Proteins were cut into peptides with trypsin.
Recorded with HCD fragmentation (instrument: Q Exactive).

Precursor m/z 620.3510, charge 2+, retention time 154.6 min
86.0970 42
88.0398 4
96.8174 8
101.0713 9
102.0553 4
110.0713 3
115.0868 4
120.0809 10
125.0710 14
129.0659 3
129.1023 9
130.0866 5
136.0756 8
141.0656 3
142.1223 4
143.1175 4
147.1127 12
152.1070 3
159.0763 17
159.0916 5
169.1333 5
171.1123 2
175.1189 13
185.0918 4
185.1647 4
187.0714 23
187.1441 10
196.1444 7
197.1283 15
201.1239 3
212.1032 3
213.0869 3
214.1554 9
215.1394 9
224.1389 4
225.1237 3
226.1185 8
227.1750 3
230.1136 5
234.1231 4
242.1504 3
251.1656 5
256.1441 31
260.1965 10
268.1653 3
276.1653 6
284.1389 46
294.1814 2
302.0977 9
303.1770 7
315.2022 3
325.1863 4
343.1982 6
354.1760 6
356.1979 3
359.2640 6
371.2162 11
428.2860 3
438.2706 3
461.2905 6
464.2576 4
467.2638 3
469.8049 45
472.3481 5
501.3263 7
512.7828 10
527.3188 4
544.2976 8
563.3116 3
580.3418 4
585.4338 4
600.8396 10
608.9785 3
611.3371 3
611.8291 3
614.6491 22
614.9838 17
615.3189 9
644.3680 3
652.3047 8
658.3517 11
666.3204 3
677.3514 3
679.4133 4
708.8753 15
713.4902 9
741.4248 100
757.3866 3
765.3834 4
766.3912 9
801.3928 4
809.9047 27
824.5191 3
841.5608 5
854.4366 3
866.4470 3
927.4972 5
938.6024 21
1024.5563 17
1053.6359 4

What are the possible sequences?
{"DADPQQLLVLK": "99%"}

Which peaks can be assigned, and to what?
{"469.8049": "y8^2", "86.0970": "imm. L/I", "187.0714": "b2", "938.6024": "y8", "159.0763": "a2", "147.1127": "y1", "260.1965": "y2", "302.0977": "b3", "713.4902": "y6", "101.0713": "imm. Q", "129.1023": "y1-H2O", "359.2640": "y3", "461.2905": "y8-NH3^2", "354.1760": "internal-PQQ", "472.3481": "y4", "130.0866": "y1-NH3", "1053.6359": "y9", "679.4133": "internal-PQQLLV", "88.0398": "a1", "580.3418": "internal-PQQLL", "527.3188": "y9^2", "585.4338": "y5", "467.2638": "internal-PQQL", "824.5191": "y7-NH3"}

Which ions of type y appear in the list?
y1, y2, y3, y4, y5, y6, y8 and y9.

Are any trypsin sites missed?
The peptide contains none.